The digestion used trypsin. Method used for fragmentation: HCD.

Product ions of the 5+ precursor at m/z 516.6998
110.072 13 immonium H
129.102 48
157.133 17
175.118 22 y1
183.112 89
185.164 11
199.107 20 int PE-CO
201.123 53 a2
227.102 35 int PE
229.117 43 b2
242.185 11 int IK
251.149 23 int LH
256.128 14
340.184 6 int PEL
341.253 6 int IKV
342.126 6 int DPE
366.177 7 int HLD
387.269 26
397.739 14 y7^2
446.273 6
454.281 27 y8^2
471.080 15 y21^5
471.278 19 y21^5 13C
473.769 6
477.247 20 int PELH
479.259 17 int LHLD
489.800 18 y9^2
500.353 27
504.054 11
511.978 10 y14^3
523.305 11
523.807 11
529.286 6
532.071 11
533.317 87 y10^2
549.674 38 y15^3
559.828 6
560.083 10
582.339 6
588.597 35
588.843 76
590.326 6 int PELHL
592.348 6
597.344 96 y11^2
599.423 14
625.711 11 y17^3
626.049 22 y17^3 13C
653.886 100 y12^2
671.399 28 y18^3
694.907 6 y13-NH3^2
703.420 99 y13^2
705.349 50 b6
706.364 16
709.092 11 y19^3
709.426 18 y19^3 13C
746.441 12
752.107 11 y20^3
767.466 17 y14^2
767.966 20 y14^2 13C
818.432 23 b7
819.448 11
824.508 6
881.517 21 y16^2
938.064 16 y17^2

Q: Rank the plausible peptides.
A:
#1 LDPELHLDIKVLQSALAAIRHAR (0.99)